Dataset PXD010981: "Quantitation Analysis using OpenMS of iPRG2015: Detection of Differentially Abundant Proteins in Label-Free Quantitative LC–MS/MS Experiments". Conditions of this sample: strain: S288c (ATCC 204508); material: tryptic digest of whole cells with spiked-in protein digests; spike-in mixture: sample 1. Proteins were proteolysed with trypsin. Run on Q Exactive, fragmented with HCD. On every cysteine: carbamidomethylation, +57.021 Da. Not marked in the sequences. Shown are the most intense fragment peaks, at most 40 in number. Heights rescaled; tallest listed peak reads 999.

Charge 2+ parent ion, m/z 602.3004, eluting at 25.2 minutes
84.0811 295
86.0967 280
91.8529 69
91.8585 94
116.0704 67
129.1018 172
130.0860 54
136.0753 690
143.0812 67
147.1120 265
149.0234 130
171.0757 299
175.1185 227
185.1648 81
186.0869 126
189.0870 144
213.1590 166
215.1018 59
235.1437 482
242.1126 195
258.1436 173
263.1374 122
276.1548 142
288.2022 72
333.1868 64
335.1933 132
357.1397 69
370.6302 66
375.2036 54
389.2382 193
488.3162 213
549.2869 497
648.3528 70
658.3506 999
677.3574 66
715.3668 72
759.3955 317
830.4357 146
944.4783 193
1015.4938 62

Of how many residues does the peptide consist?
Residues: 12.

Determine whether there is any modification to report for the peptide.
No, none.

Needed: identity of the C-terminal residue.
Arginine, written R.

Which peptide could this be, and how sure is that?
STANATPVETGR
Certainty: very strong, 99%

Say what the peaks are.
171.0757 b(2)-18
175.1185 y(1)
189.0870 b(2)
242.1126 b(3)-18
333.1868 y(3)
357.1397 b(4)-17
658.3506 y(6)
759.3955 y(7)
830.4357 y(8)
944.4783 y(9)